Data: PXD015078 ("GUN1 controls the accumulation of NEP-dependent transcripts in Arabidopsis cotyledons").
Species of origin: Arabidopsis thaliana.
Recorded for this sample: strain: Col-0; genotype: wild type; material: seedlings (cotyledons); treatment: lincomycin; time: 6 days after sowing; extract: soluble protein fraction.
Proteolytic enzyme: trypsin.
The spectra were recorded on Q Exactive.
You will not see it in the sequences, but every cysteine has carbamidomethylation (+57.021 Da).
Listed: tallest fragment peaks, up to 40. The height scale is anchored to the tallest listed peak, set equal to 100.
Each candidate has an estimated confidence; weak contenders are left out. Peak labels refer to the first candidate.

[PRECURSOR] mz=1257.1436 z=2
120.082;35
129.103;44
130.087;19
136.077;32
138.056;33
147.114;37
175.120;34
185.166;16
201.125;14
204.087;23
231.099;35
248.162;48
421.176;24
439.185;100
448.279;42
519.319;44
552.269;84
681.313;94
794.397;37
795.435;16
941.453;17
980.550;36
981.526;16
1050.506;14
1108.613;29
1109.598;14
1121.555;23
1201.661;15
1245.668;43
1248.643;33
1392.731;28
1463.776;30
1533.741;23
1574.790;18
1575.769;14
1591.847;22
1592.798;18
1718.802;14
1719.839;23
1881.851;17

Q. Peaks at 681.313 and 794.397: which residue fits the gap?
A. The interval measures 113.084 and matches leucine or isoleucine (L/I), residue mass 113.084.

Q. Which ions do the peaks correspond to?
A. 147.114 (y1); 248.162 (y2); 448.279 (y4); 519.319 (y5); 980.550 (y9); 1108.613 (y10); 1245.668 (y11); 1392.731 (y12); 1463.776 (y13); 1591.847 (y14); 981.526 (y17^2); 439.185 (b4); 552.269 (b5); 681.313 (b6); 794.397 (b7); 1050.506 (b9); 1121.555 (b10); 1533.741 (b13); 1718.802 (b15); 941.453 (b16^2); 129.103 (y1-H2O); 130.087 (y1-NH3); 1574.790 (y14-NH3); 421.176 (b4-H2O); 1248.643 (p-NH3^2); 201.125 (int. SI); 231.099 (int. TE); 120.082 (imm. F); 136.077 (imm. Y)

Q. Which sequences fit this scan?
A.
1. (pyro)-QPTELELQQAFHQGQYIASITK | high

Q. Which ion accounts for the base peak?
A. The peak at m/z 439.185 comes from b4, that is, the first 4 residues (QPTE), charge 1+.

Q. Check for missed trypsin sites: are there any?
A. None.

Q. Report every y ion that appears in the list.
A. y1, y2, y4, y5, y9, y10, y11, y12, y13, y14 and y17.

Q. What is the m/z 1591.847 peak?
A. m/z 1591.847 corresponds to y14, i.e. the last 14 residues (QAFHQGQYIASITK), charge 1+.